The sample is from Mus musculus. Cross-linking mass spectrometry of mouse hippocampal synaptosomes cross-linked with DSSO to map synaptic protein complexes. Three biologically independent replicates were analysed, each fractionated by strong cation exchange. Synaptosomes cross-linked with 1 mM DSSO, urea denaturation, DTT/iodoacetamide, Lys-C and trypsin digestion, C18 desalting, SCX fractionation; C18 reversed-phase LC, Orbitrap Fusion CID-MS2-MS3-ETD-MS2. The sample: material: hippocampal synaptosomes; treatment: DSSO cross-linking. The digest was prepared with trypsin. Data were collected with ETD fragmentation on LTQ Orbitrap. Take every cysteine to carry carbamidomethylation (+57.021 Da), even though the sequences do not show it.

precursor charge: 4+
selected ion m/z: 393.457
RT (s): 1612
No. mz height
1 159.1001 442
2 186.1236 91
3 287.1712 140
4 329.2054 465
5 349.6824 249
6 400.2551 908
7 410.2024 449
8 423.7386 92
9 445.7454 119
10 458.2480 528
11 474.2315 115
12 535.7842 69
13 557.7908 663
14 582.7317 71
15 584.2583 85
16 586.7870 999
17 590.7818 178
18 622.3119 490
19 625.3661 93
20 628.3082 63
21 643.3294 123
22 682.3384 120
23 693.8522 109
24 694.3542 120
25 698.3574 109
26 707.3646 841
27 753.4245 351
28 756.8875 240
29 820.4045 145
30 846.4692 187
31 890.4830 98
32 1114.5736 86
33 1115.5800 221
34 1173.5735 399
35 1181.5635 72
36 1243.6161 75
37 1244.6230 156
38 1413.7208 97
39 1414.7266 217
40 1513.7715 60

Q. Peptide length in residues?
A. Its length is 14 residues.

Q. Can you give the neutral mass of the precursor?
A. Mass (neutral) 1569.799 Da, computed as (m/z − 1.00728) × 4.

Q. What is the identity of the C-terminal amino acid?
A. The residue is arginine (R).

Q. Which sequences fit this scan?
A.
1) APTIQPQHSHEAVR [0.99]

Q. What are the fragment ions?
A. 159.1001 -> z1; 186.1236 -> c2; 287.1712 -> c3; 329.2054 -> z3; 400.2551 -> c4; 410.2024 -> z7²⁺; 445.7454 -> c8²⁺; 458.2480 -> z4; 474.2315 -> z8²⁺; 557.7908 -> c10²⁺; 586.7870 -> z10²⁺; 622.3119 -> c11²⁺; 625.3661 -> c6; 643.3294 -> z11²⁺; 682.3384 -> z6; 693.8522 -> z12²⁺; 694.3542 -> z12²⁺ M+1; 698.3574 -> y6; 707.3646 -> c13²⁺; 753.4245 -> c7; 820.4045 -> z7+H; 890.4830 -> c8; 1114.5736 -> c10; 1173.5735 -> z10+H; 1243.6161 -> c11; 1413.7208 -> c13

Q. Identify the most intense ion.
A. Assignment for m/z 586.7870: z10²⁺, i.e. the last 10 residues (QPQHSHEAVR), charge 2+.